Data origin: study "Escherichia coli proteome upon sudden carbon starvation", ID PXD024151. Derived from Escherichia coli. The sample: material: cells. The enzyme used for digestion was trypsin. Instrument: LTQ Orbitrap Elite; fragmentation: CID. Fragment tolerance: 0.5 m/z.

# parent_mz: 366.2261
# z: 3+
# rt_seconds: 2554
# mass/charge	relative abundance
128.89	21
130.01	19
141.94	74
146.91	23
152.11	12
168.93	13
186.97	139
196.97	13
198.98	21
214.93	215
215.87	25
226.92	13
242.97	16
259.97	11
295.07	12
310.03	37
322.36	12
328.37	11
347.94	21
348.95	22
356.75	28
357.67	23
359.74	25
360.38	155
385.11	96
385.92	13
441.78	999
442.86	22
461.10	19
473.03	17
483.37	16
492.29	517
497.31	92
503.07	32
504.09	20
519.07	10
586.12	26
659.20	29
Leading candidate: ITINRPQVR, probability 0.95
Monoisotopic mass: 1095.6513 Da
Precursor mass error: +4.7 ppm
Share of listed intensity explained: 74%
Bond coverage: 2 of 8
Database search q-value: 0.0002
From protein: 1,4-dihydroxy-2-naphthoyl-CoA synthase (menB, P0ABU0)
Protein positions: 37-45
Organism: Escherichia coli
Residues whose order the peaks leave open: I3-R9
Identified fragments:
186.97	a_2+
214.93	b_2+
360.38	parent-H2O+++
385.11	y_6++ or y_3-NH3+
441.78	y_7++
492.29	y_8++